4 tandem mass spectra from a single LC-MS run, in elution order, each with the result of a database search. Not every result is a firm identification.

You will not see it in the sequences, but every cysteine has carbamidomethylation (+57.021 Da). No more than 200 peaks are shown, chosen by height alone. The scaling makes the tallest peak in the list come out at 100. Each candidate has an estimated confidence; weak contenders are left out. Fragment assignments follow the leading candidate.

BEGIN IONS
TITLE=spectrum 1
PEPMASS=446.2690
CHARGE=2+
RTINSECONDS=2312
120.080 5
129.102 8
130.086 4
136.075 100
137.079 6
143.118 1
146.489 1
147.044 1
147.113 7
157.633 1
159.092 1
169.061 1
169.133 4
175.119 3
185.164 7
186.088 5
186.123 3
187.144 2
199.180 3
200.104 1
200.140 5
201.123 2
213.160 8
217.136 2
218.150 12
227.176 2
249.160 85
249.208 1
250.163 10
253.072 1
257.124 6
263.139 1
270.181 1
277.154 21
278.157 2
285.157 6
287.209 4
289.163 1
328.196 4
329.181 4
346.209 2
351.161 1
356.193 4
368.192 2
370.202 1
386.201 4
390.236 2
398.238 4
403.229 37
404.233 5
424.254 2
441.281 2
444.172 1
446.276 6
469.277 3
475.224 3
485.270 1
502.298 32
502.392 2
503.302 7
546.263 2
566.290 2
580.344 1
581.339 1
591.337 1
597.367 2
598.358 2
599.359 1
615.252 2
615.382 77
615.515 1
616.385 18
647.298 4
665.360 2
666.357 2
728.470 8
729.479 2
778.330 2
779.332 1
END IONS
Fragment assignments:
y1 +K	147.113
y2 +A	218.150
y3 +Q	346.209
y4 +G	403.229
y5 +V	502.298
y6 +L	615.382
y7 +I	728.470
b2 +YI	277.154
b3 +L	390.236
y1-18	129.102
y1-17	130.086
y2-18	200.140
y2-17	201.123
y3-18	328.196
y3-17	329.181
y4-17	386.201
y5-17	485.270
y6-17	598.358
a2	249.160
int(LV-28)	185.164
int(GQ)	186.088
int(IL-28)	199.180
int(QA)	200.104
int(LV)	213.160
int(IL)	227.176
int(GQA)	257.124
int(LVG)	270.181
int(VGQ)	285.157
int(VGQA)	356.193
int(LVGQ)	398.238
immonium Y	136.075
immonium Y M+1	137.079
a2 M+1	250.163
b2 M+1	278.157
y4 M+1	404.233
y5 M+1	503.302
y6-17 M+1	599.359
y6 M+1	616.385
y7 M+1	729.479
Best hit: YILVGQAK
Match probability: 0.99
PTMs: none
Calculated monoisotopic mass: 890.5226 Da
Matched intensity: 86%
Peptide ends: one end was not made by the enzyme
Residues the ladder does not order: none

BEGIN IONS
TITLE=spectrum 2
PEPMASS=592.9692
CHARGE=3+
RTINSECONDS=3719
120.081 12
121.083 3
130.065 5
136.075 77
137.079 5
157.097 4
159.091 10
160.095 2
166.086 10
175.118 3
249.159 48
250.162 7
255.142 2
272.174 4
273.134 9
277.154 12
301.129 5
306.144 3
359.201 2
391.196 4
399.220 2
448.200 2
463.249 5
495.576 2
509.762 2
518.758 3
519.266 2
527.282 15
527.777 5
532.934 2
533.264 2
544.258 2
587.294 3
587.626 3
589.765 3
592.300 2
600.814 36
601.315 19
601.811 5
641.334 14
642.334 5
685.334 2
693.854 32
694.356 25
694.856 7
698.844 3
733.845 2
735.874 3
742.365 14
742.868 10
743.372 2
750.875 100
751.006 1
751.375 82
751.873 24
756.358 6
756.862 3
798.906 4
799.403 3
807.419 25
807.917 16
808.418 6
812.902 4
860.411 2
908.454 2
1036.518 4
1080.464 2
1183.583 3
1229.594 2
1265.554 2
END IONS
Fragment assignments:
y1 +R	175.118
y2 +P	272.174
y3 +S	359.201
y6 +PGQ	641.334
y7^2 +R	399.220
y8^2 +Q	463.249
y9^2 +Q	527.282
y10^2 +F	600.814
y11^2 +W	693.854
y12^2 +N	750.875
y13^2 +L	807.419
b2 +YL	277.154
b3 +N	391.196
y2-17	255.142
y8-17	908.454
y9-17	1036.518
y9-17^2	518.758
y10-17	1183.583
y11-17^2	685.334
y12-17^2	742.365
y13-17^2	798.906
a2	249.159
precursor-17^3	587.294
int(NW-28)	273.134
int(NW)	301.129
int(NWF)	448.200
immonium F	120.081
immonium Y	136.075
immonium W	159.091
immonium F M+1	121.083
immonium Y M+1	137.079
immonium W M+1	160.095
a2 M+1	250.162
precursor-17^3 M+1	587.626
y10^2 M+1	601.315
y6 M+1	642.334
y11^2 M+1	694.356
y11^2 M+2	694.856
y12-17^2 M+1	742.868
y12-17^2 M+2	743.372
y12^2 M+1	751.375
y12^2 M+2	751.873
y13-17^2 M+1	799.403
y13^2 M+1	807.917
y13^2 M+2	808.418
Best hit: YLNWFQQRPGQSPR
Match probability: 0.99
PTMs: none
Calculated monoisotopic mass: 1775.8856 Da
Matched intensity: 90%
Peptide ends: one end was not made by the enzyme
Residues the ladder does not order: P9-Q11

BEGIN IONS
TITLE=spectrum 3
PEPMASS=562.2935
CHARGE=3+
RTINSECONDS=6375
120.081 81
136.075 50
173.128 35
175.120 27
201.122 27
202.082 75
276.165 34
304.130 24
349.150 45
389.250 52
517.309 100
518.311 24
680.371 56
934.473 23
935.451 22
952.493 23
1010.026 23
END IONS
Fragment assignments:
y1 +R	175.120
y2 +T	276.165
y3 +L	389.250
y4 +Q	517.309
y5 +Y	680.371
b2 +SN	202.082
b3 +F	349.150
y8-18	934.473
y8-17	935.451
int(LS-28)	173.128
int(LS)	201.122
immonium F	120.081
immonium Y	136.075
y4 M+1	518.311
Best hit: SNFLSLAGNTYQLTR
Match probability: 0.99
PTMs: none
Calculated monoisotopic mass: 1683.8580 Da
Matched intensity: 90%
Peptide ends: one end was not made by the enzyme
Residues the ladder does not order: S1-N2, L4-T10

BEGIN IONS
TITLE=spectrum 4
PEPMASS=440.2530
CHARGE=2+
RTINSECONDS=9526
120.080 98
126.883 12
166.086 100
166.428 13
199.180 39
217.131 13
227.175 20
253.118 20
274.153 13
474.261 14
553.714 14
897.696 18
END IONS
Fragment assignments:
y1 +F	166.086
y2 +S	253.118
b2 +II	227.175
a2	199.180
immonium F	120.080
Best hit: IIVGPFSF
Match probability: 0.65
Could also be: something unlisted, 0.35

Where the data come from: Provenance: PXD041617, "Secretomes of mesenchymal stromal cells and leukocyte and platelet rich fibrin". The specimen is from Homo sapiens. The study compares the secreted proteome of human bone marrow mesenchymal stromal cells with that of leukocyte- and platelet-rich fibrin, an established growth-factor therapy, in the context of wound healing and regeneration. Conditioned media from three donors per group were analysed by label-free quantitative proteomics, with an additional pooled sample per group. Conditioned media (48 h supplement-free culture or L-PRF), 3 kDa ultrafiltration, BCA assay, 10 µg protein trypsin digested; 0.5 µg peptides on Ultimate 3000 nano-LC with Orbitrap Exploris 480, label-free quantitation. Recorded for this sample: material: L-PRF conditioned medium; extract: conditioned medium, 3 kDa ultrafiltration. For digestion, trypsin was used. Acquired with HCD fragmentation.